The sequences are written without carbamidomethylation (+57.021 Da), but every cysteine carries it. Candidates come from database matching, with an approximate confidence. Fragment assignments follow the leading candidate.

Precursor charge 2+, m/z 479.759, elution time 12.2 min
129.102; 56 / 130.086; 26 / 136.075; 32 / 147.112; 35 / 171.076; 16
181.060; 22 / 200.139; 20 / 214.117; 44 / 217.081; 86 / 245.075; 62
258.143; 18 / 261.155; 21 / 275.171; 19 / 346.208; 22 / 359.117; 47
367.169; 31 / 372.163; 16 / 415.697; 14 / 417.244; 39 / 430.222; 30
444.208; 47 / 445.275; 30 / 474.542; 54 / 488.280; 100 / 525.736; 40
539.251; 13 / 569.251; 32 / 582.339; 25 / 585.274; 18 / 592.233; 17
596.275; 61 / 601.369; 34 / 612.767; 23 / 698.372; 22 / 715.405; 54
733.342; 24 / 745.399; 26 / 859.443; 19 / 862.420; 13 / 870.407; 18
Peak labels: y1 at 147.112 | y2 at 261.155 | y4 at 445.275 | y5 at 582.339 | y6 at 745.399 | y7 at 859.443 | y7(2+) at 430.222 | b2 at 214.117 | b5 at 585.274 | b6 at 698.372 | y1-18 at 129.102 | y1-17 at 130.086 | internal YHA at 372.163 | immonium Y at 136.075
Candidates, best first:
* VNYHAINK 99%
Modifications: none
Formula: C43H67N13O12
Calculated monoisotopic mass: 957.5032 Da
From protein: Probable methylenetetrahydrofolate reductase (NADPH) (mthf-1, Q17693)
Residues: 553-560
Organism: Caenorhabditis elegans
Neutral mass: 957.503 Da
Residues whose order the peaks leave open: none

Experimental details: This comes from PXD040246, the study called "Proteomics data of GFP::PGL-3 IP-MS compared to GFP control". The sample analysed here came from Caenorhabditis elegans. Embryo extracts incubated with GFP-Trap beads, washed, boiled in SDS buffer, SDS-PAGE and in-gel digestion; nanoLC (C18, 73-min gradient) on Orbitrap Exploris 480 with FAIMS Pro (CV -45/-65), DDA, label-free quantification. Conditions of this sample: material: embryos; treatment: heat stress (26 °C); extract: GFP-Trap immunoprecipitation. The digesting enzyme was trypsin. Data were collected with HCD fragmentation on Orbitrap Exploris 480.